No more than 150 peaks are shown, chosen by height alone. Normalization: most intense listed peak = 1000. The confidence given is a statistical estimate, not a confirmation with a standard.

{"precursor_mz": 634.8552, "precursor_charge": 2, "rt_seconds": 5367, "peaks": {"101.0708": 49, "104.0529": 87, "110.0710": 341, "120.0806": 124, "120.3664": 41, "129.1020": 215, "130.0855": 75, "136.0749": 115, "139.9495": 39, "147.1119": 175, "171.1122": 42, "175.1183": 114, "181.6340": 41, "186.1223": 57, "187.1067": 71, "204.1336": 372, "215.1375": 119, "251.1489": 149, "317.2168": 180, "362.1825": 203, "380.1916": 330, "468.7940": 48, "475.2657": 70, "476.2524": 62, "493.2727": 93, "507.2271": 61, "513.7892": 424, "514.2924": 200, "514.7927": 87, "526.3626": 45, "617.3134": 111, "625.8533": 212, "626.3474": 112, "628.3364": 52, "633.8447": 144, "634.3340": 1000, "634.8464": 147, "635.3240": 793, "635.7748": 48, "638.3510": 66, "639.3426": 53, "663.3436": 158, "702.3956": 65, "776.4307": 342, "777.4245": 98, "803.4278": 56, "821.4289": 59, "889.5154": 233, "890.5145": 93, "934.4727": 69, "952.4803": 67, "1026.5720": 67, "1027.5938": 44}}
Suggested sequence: ELHLLNTMLGK - 0.99
Modifications: none
Theoretical neutral mass: 1267.6958 Da
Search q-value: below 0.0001
Protein match: Catabolite control protein A (BATR1942_12680, A0ABM5M003)
Residues: 106-116
Species: Bacillus atrophaeus
Measured neutral mass: 1267.696 Da
Residues whose order the peaks leave open: E1-L2, N6-M8
Peak labels: immonium M (104.0529); immonium H (110.0710); y1-H2O (129.1020); y1-NH3 (130.0855); y1 (147.1119); internal LG (171.1122); y2-H2O (186.1223); y2-NH3 (187.1067); y2 (204.1336); a2 (215.1375); internal LH (251.1489); y3 (317.2168); b3-H2O (362.1825); b3 (380.1916); b4-H2O (475.2657); b4 (493.2727); y9²⁺ (513.7892); y9²⁺ isotope (514.2924); y9²⁺ 2nd isotope (514.7927); parent-H2O²⁺ (625.8533); y6 (663.3436); b6-H2O (702.3956); y7 (776.4307); y8 (889.5154); y8 isotope (890.5145); b8-H2O (934.4727); b8 (952.4803); y9 (1026.5720)

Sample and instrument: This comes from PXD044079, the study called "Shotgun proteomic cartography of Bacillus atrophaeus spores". The sample under study is from Bacillus atrophaeus ATCC 9372. Sample details: strain: ATCC 9372; material: spores; extract: SDS-PAGE single band, trypsin digest. Peptides were generated by digestion with trypsin. Tandem mass spectra were obtained on Q Exactive HF.